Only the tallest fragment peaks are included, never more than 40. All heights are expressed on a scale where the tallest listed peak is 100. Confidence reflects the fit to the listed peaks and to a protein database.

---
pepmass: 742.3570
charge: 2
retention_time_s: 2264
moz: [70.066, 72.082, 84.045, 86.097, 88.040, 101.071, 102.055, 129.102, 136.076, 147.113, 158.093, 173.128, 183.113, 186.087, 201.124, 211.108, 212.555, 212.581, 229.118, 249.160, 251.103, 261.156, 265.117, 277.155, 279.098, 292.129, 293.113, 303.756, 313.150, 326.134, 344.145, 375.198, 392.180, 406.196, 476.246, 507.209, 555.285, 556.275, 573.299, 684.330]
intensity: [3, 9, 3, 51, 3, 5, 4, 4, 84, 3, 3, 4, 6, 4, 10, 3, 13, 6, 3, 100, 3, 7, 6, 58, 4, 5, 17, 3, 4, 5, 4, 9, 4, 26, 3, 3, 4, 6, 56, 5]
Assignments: imm P (70.07), imm V (72.08), imm E-H2O (84.05), imm L/I (86.10), imm D (88.04), imm Q (101.07), imm E (102.06), y1-H2O (129.10), imm Y (136.08), y1 (147.11), int(EV-CO) (201.12), int(EV-H2O) (211.11), int(EV) (229.12), a2 (249.16), int(DY-CO) (251.10), y3 (261.16), int(YE-CO) (265.12), b2 (277.16), int(DY) (279.10), int(YQ) (292.13), int(YE) (293.11), int(PTN) (313.15), int(EVD-H2O) (326.13), int(EVD) (344.15), y4 (375.20), int(YEV) (392.18), b3 (406.20), y5 (476.25), int(YEVD) (507.21), y6-H2O (555.29), y6-NH3 (556.28), y6 (573.30), y7-NH3 (684.33)
What it could be:
#1 LYEVDYQPTNGGK, almost certain
PTMs: none
Elemental formula: C66H98N16O23
Calculated monoisotopic mass: 1482.6991 Da
Error: +0.3 ppm
Backbone bonds with an ion: 7 of 12
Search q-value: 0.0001
Protein: DUF1541 domain-containing protein (FTRO_0030530, A0A3F3HF00)
Residues: 111-123
Taxon: Fructobacillus tropaeoli
Measured neutral mass: 1482.699 Da

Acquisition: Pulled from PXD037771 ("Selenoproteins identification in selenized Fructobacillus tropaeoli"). Sampled organism(s): Fructobacillus tropaeoli. Sample conditions: strain: CRL 2034; material: cell-free extract; medium: MRSf; time: 24 h growth; extract: size-exclusion chromatography selenium peak fraction, trypsin digest. Digestion was done with trypsin. Fragmentation: HCD; instrument: Q Exactive HF.